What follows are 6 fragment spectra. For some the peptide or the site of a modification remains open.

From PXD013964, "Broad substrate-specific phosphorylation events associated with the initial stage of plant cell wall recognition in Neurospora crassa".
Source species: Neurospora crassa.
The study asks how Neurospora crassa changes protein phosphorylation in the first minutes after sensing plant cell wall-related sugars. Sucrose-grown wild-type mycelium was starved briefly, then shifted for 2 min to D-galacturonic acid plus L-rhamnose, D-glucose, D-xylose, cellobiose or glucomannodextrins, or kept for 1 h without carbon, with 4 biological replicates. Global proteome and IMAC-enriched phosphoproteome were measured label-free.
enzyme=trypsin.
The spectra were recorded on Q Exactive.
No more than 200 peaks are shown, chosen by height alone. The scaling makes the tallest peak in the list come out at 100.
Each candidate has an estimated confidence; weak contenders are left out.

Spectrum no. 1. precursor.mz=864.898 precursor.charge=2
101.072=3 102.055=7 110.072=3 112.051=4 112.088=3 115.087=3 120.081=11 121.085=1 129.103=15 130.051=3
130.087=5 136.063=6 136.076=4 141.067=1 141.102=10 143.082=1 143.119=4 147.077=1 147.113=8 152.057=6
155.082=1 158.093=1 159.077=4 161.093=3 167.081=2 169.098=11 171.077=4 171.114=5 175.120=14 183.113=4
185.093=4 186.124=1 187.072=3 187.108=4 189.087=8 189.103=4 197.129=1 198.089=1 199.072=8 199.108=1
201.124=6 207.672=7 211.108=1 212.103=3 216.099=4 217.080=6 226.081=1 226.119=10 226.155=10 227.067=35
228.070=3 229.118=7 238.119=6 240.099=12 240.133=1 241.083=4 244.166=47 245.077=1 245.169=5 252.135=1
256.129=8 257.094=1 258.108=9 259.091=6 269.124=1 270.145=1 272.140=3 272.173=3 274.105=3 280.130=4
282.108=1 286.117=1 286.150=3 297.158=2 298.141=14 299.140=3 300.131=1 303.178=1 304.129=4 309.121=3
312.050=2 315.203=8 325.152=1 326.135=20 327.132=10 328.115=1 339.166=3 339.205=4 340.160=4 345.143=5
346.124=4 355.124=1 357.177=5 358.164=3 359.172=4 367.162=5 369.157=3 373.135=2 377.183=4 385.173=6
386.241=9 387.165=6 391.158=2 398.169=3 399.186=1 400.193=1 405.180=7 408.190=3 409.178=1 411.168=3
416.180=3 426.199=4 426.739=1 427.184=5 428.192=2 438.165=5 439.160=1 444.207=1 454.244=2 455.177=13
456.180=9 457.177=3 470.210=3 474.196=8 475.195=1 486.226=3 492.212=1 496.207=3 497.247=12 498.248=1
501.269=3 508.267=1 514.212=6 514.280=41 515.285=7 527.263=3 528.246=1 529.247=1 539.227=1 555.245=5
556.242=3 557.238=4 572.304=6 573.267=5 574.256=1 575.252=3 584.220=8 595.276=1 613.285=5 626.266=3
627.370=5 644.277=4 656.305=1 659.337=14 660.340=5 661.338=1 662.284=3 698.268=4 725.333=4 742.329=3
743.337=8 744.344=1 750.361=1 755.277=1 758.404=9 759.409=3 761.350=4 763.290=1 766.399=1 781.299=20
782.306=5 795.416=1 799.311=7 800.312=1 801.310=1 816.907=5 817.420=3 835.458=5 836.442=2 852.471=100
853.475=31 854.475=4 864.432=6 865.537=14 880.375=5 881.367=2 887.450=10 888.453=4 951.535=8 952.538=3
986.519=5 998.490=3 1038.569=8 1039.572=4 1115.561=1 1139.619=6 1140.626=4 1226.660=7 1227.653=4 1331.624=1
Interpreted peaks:
| m/z | ion |
|---|---|
| 175.12 | y1 +R |
| 303.18 | y2 +Q |
| 514.28 | y4 +PN |
| 627.37 | y5 +I |
| 852.47 | y7 +PQ |
| 426.74 | y7++ |
| 951.54 | y8 +V |
| 1038.57 | y9 +S |
| 1139.62 | y10 +T |
| 1226.66 | y11 +S |
| 189.09 | b2 +ST |
| 158.09 | y1-NH3 |
| 286.15 | y2-NH3 |
| 400.19 | y3-NH3 |
| 497.25 | y4-NH3 |
| 835.46 | y7-NH3 |
| 171.08 | b2-H2O |
| 258.11 | b3-H3PO4 |
| 405.18 | b4-H3PO4 |
| 492.21 | b5-H3PO4 |
| 161.09 | a2 |
| 339.21 | PQI internal |
| 340.16 | PNQ internal |
| 101.07 | imm(Q) |
| 112.09 | imm(R-NH3) |
| 120.08 | imm(F) |
| 121.09 | imm(F) iso1 |
| 498.25 | y4-NH3 iso1 |
| 515.29 | y4 iso1 |
| 853.48 | y7 iso1 |
| 854.48 | y7 iso2 |
| 952.54 | y8 iso1 |
| 1039.57 | y9 iso1 |
| 1140.63 | y10 iso1 |
| 1227.65 | y11 iso1 |
Likeliest peptide: STS(+79.97)FSTSVPQIPNQR
Confidence in the match: 70%
Not ruled out: S(+79.97)TSFSTSVPQIPNQR 15%; STSFS(+79.97)TSVPQIPNQR 5%
The peaks do not settle the modification site.

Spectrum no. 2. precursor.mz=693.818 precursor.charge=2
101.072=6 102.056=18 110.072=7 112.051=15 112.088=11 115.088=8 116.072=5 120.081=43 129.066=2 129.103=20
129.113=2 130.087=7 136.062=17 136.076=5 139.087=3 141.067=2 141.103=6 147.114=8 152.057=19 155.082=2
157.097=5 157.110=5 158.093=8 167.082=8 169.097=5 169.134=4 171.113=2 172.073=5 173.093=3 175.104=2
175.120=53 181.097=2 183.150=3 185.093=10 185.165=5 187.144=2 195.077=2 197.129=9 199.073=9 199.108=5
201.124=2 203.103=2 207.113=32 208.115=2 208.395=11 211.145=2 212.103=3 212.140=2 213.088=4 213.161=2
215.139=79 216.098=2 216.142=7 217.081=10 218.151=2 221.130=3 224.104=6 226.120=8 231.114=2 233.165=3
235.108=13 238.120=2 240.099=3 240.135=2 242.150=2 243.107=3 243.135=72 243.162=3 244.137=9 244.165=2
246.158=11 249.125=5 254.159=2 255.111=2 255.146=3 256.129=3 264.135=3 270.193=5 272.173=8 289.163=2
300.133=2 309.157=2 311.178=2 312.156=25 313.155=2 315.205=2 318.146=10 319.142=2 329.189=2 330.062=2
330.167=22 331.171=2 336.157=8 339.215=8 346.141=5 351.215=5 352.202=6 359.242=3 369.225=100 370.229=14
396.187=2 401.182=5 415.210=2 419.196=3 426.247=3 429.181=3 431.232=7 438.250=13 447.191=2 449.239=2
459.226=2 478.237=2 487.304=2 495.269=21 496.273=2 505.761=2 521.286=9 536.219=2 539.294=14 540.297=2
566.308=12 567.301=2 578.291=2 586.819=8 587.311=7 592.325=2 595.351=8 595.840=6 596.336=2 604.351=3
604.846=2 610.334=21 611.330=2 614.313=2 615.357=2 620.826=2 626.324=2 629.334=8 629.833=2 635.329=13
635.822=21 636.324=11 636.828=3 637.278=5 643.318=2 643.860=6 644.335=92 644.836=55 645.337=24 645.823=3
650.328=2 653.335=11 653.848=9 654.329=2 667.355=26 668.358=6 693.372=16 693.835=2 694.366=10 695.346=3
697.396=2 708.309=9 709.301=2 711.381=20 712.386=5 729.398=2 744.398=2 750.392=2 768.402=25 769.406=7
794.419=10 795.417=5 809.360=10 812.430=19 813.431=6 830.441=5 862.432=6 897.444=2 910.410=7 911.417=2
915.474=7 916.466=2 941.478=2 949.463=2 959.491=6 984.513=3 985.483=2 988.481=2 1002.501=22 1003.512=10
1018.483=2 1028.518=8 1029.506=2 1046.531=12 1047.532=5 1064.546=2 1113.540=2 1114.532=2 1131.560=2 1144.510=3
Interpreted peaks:
| m/z | ion |
|---|---|
| 175.12 | y1 +R |
| 272.17 | y2 +P |
| 369.23 | y3 +P |
| 637.28 | y5 +TS(+79.97) |
| 708.31 | y6 +A |
| 809.36 | y7 +T |
| 910.41 | y8 +T |
| 1144.51 | y10 +SF |
| 243.14 | b2 +LE |
| 330.17 | b3 +S |
| 578.29 | b5 +FT |
| 157.11 | y1-H2O |
| 158.09 | y1-NH3 |
| 255.15 | y2-NH3 |
| 351.22 | y3-H2O |
| 352.20 | y3-NH3 |
| 438.25 | y4-H3PO4 |
| 539.29 | y5-H3PO4 |
| 610.33 | y6-H3PO4 |
| 711.38 | y7-H3PO4 |
| 812.43 | y8-H3PO4 |
| 447.19 | y8-NH3++ |
| 959.49 | y9-H3PO4 |
| 1046.53 | y10-H3PO4 |
| 312.16 | b3-H2O |
| 459.23 | b4-H2O |
| 215.14 | a2 |
| 155.08 | TA-H2O internal |
| 173.09 | TA internal |
| 185.09 | TT-H2O internal |
| 199.07 | ES-H2O internal |
| 203.10 | TT internal |
| 207.11 | SF-CO internal |
| 217.08 | ES internal |
| 221.13 | FT-CO internal |
| 231.11 | FT-H2O internal |
| 235.11 | SF internal |
| 249.13 | FT internal |
| 318.15 | SFT-H2O internal |
| 336.16 | SFT internal |
| 102.06 | imm(E) |
| 112.09 | imm(R-NH3) |
| 120.08 | imm(F) |
| 129.11 | imm(R) |
| 208.12 | SF-CO internal iso1 |
| 216.14 | a2 iso1 |
| 244.14 | b2 iso1 |
| 331.17 | b3 iso1 |
| 370.23 | y3 iso1 |
| 540.30 | y5-H3PO4 iso1 |
| 712.39 | y7-H3PO4 iso1 |
| 813.43 | y8-H3PO4 iso1 |
| 911.42 | y8 iso1 |
| 1047.53 | y10-H3PO4 iso1 |
Likeliest peptide: LESFTTATS(+79.97)PPR
Confidence in the match: 98%
Mods: phosphorylation on S9
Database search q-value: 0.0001

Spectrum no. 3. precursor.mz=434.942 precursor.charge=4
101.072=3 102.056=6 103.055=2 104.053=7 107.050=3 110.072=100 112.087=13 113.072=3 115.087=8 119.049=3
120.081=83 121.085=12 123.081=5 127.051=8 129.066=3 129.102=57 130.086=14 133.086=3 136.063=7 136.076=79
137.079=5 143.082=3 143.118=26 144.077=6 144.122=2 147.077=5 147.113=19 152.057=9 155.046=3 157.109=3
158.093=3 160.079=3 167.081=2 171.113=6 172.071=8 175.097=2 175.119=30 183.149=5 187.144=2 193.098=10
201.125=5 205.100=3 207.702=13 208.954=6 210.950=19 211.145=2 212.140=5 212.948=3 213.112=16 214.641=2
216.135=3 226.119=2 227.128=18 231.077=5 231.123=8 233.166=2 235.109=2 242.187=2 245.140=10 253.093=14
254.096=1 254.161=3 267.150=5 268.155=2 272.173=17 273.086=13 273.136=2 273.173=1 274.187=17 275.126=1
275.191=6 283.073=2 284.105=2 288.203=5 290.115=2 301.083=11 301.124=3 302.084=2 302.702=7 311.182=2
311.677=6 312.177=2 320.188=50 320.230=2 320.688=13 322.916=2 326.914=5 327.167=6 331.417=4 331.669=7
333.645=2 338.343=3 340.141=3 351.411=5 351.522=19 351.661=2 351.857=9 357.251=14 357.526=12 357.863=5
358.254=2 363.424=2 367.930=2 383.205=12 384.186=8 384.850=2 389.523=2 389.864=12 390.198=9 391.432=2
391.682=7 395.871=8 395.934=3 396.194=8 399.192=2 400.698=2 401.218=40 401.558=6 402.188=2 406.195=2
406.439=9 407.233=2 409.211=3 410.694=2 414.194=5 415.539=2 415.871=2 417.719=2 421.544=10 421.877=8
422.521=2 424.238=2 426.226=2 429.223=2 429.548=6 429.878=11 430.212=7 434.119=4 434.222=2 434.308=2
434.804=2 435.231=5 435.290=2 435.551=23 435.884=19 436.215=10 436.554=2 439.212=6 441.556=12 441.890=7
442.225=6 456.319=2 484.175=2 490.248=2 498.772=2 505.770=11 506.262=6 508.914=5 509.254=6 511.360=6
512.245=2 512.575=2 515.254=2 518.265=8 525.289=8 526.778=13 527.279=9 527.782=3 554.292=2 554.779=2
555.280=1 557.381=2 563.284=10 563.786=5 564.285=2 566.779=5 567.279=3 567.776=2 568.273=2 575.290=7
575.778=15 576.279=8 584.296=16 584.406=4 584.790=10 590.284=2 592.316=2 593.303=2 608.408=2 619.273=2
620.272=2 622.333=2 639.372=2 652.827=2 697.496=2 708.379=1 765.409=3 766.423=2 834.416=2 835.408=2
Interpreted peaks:
| m/z | ion |
|---|---|
| 175.12 | y1 +R |
| 272.17 | y2 +P |
| 214.64 | y3++ +R |
| 639.37 | y5 +PN |
| 320.19 | y5++ |
| 575.78 | y9++ |
| 384.19 | y9+++ |
| 422.52 | y10+++ +D |
| 351.41 | y11++++ +H |
| 172.07 | b2 +NG |
| 157.11 | y1-H2O |
| 158.09 | y1-NH3 |
| 254.16 | y2-H2O |
| 525.29 | y4-NH3 |
| 622.33 | y5-NH3 |
| 311.68 | y5-NH3++ |
| 708.38 | y6-H3PO4 |
| 526.78 | y9-H3PO4++ |
| 584.30 | y10-H3PO4++ |
| 652.83 | y11-H3PO4++ |
| 155.05 | b2-NH3 |
| 144.08 | a2 |
| 104.05 | imm(M) |
| 110.07 | imm(H) |
| 112.09 | imm(R-NH3) |
| 136.08 | imm(Y) |
| 137.08 | imm(Y) iso1 |
| 312.18 | y5-NH3++ iso1 |
| 320.69 | y5++ iso1 |
| 351.66 | y11++++ iso1 |
| 527.28 | y9-H3PO4++ iso1 |
| 527.78 | y9-H3PO4++ iso2 |
| 576.28 | y9++ iso1 |
Likeliest peptide: NGYHDGMRS(+79.97)PNRPR
Confidence in the match: 90%
Mods: phosphorylation on S9
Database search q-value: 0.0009

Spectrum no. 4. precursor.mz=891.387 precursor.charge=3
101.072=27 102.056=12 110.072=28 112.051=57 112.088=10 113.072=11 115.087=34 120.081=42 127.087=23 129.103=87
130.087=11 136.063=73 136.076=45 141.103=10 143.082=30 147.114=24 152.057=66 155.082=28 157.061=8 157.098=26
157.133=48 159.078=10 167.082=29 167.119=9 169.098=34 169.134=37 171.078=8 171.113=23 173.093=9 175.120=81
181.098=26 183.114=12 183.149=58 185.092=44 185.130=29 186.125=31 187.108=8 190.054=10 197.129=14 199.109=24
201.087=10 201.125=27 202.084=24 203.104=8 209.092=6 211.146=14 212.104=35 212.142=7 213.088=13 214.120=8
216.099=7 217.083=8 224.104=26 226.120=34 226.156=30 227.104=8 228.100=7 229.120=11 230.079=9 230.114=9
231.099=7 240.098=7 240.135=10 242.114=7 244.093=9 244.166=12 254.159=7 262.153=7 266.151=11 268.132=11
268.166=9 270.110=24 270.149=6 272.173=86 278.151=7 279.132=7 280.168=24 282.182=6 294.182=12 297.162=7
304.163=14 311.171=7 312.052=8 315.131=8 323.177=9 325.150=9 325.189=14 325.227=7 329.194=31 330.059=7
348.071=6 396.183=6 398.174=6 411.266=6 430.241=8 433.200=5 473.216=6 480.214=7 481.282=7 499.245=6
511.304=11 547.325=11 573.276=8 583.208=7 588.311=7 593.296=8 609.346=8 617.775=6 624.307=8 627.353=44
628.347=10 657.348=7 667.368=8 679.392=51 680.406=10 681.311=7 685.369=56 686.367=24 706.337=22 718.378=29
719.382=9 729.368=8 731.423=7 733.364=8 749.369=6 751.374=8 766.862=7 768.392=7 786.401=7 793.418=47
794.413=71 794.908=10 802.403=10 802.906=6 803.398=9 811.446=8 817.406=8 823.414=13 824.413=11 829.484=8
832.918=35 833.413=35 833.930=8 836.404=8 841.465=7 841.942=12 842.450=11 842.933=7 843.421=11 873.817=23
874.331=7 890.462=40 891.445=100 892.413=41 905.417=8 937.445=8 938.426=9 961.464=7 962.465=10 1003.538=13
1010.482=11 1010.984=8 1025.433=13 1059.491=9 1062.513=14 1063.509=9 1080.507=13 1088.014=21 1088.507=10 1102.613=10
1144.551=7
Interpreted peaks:
| m/z | ion |
|---|---|
| 175.12 | y1 +R |
| 329.19 | y3 +PG |
| 430.24 | y4 +T |
| 588.31 | y6 +SA |
| 685.37 | y7 +P |
| 786.40 | y8 +T |
| 143.08 | b2 +AA |
| 214.12 | b3 +A |
| 311.17 | b4 +P |
| 768.39 | y8-H2O |
| 115.09 | a2 |
| 186.13 | a3 |
| 102.06 | imm(E) |
| 110.07 | imm(H) |
| 112.09 | imm(R-NH3) |
| 686.37 | y7 iso1 |
Likeliest peptide: AAAPS(+79.97)WGHEATPNADSDGATPSATPGR
Confidence in the match: 25%
Not ruled out: AAAPSWGHEAT(+79.97)PNADSDGATPSATPGR 20%; AAAPSWGHEATPNADSDGAT(+79.97)PSATPGR 10%; AAAPSWGHEATPNADS(+79.97)DGATPSATPGR 5%
The peaks do not settle the modification site.

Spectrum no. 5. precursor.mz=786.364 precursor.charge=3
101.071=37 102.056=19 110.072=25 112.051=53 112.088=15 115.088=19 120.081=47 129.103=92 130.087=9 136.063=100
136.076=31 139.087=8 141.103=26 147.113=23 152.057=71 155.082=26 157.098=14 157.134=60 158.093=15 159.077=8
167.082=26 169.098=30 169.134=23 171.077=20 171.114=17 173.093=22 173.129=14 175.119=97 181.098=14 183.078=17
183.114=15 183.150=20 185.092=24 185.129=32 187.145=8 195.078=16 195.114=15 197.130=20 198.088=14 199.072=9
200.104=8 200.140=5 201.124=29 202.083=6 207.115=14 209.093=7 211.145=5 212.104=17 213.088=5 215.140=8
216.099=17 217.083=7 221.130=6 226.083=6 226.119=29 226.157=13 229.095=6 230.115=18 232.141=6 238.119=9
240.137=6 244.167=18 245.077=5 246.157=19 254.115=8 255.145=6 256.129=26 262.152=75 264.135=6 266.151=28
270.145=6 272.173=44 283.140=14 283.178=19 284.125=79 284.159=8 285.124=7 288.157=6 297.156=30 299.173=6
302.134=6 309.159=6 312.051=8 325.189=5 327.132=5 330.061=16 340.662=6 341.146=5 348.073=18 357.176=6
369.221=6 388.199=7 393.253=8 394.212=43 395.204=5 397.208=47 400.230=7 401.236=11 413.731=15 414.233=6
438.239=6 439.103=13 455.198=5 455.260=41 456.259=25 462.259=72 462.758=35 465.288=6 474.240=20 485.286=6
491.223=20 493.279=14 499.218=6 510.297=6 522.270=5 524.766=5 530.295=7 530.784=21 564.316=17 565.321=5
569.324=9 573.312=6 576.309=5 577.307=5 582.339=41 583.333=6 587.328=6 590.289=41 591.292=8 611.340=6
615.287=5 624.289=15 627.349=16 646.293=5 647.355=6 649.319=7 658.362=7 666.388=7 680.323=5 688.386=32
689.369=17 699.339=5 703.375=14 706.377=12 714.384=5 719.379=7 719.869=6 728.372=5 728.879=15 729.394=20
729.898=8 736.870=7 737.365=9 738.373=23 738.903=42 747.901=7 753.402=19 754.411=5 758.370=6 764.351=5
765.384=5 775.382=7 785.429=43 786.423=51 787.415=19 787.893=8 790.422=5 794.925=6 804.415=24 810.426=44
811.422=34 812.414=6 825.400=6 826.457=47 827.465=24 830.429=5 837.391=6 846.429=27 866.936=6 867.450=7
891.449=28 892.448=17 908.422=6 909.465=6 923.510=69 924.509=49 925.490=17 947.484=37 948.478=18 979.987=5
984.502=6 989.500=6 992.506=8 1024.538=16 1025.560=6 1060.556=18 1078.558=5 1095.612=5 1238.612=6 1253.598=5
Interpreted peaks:
| m/z | ion |
|---|---|
| 175.12 | y1 +R |
| 262.15 | y2 +S |
| 491.22 | y4 +ND |
| 590.29 | y5 +V |
| 703.38 | y6 +L |
| 804.42 | y7 +T |
| 891.45 | y8 +S |
| 992.51 | y9 +T |
| 1253.60 | y12 +SSS |
| 302.13 | b3 +EAT |
| 158.09 | y1-NH3 |
| 183.08 | b2-H2O |
| 284.13 | b3-H2O |
| 499.22 | b5-H3PO4 |
| 909.47 | b9-H3PO4 |
| 102.06 | a1 |
| 173.09 | a2 |
| 101.07 | imm(Q) |
| 112.09 | imm(R-NH3) |
| 591.29 | y5 iso1 |
| 892.45 | y8 iso1 |
Likeliest peptide: EATQS(+79.97)PVLTPSSSTSTLVNDSR
Confidence in the match: 35%
Not ruled out: EATQSPVLT(+79.97)PSSSTSTLVNDSR 10%; EATQSPVLTPSSS(+79.97)TSTLVNDSR 10%; EATQSPVLTPSS(+79.97)STSTLVNDSR 10%
The peaks do not settle the modification site.

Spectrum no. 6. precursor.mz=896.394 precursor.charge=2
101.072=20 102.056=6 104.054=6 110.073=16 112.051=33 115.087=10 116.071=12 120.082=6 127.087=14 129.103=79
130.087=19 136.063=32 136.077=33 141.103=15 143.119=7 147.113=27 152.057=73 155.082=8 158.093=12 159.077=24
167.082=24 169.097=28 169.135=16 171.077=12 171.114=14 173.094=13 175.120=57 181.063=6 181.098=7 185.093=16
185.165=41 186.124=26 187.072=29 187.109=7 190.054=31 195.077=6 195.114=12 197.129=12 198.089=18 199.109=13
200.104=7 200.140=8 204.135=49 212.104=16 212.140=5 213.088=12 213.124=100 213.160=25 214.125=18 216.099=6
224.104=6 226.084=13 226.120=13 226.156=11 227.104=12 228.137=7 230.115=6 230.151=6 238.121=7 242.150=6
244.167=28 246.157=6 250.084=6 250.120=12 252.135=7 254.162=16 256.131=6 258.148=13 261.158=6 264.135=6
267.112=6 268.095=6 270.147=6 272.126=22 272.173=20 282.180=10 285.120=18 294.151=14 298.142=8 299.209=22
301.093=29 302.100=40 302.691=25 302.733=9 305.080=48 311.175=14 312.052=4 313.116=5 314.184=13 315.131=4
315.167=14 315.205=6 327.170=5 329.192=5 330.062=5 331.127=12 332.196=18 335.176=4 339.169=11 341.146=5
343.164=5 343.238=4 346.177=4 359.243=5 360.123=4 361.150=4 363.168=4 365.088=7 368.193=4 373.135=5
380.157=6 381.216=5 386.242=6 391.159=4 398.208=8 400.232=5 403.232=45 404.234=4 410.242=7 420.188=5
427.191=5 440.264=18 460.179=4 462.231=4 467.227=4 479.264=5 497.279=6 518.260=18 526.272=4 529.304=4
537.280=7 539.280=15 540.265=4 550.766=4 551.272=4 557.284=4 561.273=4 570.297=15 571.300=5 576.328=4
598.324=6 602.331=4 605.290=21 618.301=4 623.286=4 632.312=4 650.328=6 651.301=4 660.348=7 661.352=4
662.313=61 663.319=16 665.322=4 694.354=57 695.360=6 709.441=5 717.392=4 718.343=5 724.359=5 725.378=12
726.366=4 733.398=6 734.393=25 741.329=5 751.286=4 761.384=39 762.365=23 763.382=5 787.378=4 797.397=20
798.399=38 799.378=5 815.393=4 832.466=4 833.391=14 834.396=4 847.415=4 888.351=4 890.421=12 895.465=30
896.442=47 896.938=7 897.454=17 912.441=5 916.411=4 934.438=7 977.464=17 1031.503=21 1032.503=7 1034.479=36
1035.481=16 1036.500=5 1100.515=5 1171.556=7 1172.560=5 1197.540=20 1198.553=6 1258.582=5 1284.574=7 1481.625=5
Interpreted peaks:
| m/z | ion |
|---|---|
| 147.11 | y1 +K |
| 204.14 | y2 +G |
| 332.20 | y3 +Q |
| 403.23 | y4 +A |
| 518.26 | y5 +D |
| 605.29 | y6 +S |
| 662.31 | y7 +G |
| 761.38 | y8 +V |
| 890.42 | y9 +E |
| 977.46 | y10 +S |
| 1034.48 | y11 +G |
| 1197.54 | y12 +Y |
| 1284.57 | y13 +S |
| 213.16 | b2 +VL |
| 380.16 | b3 +S(+79.97) |
| 129.10 | y1-H2O |
| 130.09 | y1-NH3 |
| 186.12 | y2-H2O |
| 187.11 | y2-NH3 |
| 314.18 | y3-H2O |
| 315.17 | y3-NH3 |
| 741.33 | y15-H3PO4++ |
| 282.18 | b3-H3PO4 |
| 410.24 | b4-H3PO4 |
| 497.28 | b5-H3PO4 |
| 185.17 | a2 |
| 847.42 | p-H3PO4++ |
| 315.13 | DAQ internal |
| 331.13 | GSDA internal |
| 101.07 | imm(Q) |
| 102.06 | imm(E) |
| 136.08 | imm(Y) |
| 404.23 | y4 iso1 |
| 663.32 | y7 iso1 |
| 1035.48 | y11 iso1 |
| 1198.55 | y12 iso1 |
Likeliest peptide: VLS(+79.97)QSYGSEVGSDAQGK
Confidence in the match: 95%
Mods: phosphorylation on S3
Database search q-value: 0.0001